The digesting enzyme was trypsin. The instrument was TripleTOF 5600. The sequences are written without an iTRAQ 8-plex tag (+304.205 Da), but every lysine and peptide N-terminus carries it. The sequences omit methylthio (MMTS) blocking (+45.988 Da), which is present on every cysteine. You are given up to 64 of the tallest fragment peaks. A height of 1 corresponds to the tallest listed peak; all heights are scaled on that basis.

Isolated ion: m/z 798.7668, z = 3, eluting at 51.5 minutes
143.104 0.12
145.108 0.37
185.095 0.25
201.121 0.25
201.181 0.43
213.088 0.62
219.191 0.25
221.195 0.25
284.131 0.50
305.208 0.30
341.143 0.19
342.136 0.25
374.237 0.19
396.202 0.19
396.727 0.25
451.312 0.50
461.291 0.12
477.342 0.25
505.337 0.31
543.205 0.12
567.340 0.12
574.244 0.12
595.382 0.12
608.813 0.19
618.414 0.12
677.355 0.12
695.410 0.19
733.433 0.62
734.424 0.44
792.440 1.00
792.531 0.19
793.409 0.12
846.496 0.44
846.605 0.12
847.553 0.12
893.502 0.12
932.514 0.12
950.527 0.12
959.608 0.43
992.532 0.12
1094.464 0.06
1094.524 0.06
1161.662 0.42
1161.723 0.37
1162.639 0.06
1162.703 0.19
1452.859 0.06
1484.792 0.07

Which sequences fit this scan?
SLLDIISDPDAGTPEDK, confident, 99%

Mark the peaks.
- 341.14: internal PDAG
- 396.73: y4++
- 451.31: y1
- 477.34: a2
- 505.34: b2
- 608.81: y9-NH3++
- 618.41: b3
- 733.43: b4
- 792.44: y4
- 893.50: y5
- 932.51: y6-H2O
- 950.53: y6
- 959.61: b6
- 1161.66: b8